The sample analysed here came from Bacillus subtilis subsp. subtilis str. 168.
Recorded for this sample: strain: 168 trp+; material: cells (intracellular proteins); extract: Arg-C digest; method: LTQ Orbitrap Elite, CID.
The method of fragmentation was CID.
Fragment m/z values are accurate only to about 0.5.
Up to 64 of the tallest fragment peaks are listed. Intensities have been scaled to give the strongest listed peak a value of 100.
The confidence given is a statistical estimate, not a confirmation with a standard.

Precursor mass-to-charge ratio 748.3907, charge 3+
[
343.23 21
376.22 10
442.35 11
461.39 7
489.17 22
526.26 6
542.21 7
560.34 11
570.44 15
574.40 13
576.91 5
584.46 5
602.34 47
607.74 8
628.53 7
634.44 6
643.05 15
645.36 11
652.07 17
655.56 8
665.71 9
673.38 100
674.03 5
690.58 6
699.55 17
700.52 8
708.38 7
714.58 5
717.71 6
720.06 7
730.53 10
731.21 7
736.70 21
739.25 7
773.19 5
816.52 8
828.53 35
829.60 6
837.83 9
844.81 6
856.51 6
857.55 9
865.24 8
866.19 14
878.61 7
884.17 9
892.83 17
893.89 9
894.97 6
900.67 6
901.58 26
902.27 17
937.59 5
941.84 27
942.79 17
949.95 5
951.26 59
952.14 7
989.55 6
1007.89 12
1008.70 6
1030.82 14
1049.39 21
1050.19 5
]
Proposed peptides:
1) QTDGLMKTVEQAIEEGAVPVK (prob. 99%)
Modified residues: none
Formula: C96H163N25O34S
Calculated mass: 2242.1515 Da
Precursor mass error: -0.5 ppm
Backbone bonds with an ion: 9 of 20
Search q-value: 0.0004
Protein match: Benzaldehyde dehydrogenase YfmT (yfmT, O06478)
Organism: Bacillus subtilis
Residues the ladder does not order: Q1-T2, D3-L5, M6-A12, P19-K21
Peak annotations:
[
343.23 21 "y3"
376.22 10 "unassigned"
442.35 11 "y4"
461.39 7 "unassigned"
489.17 22 "unassigned"
526.26 6 "unassigned"
542.21 7 "unassigned"
560.34 11 "unassigned"
570.44 15 "y6"
574.40 13 "unassigned"
576.91 5 "unassigned"
584.46 5 "unassigned"
602.34 47 "unassigned"
607.74 8 "unassigned"
628.53 7 "unassigned"
634.44 6 "unassigned"
643.05 15 "b12-H2O^2"
645.36 11 "unassigned"
652.07 17 "b12^2"
655.56 8 "unassigned"
665.71 9 "unassigned"
673.38 100 "unassigned"
674.03 5 "unassigned"
690.58 6 "unassigned"
699.55 17 "y7 or b13-H2O^2"
700.52 8 "unassigned"
708.38 7 "b13^2"
714.58 5 "unassigned"
717.71 6 "unassigned"
720.06 7 "unassigned"
730.53 10 "unassigned"
731.21 7 "unassigned"
736.70 21 "unassigned"
739.25 7 "unassigned"
773.19 5 "b14^2"
816.52 8 "unassigned"
828.53 35 "y8"
829.60 6 "y8 M+1"
837.83 9 "b15^2"
844.81 6 "unassigned"
856.51 6 "unassigned"
857.55 9 "unassigned"
865.24 8 "y16^2"
866.19 14 "b16^2"
878.61 7 "unassigned"
884.17 9 "unassigned"
892.83 17 "unassigned"
893.89 9 "unassigned"
894.97 6 "unassigned"
900.67 6 "unassigned"
901.58 26 "b17^2"
902.27 17 "unassigned"
937.59 5 "unassigned"
941.84 27 "unassigned"
942.79 17 "unassigned"
949.95 5 "unassigned"
951.26 59 "b18^2"
952.14 7 "unassigned"
989.55 6 "unassigned"
1007.89 12 "y19^2"
1008.70 6 "unassigned"
1030.82 14 "unassigned"
1049.39 21 "b20^2 or y20-H2O^2"
1050.19 5 "unassigned"
]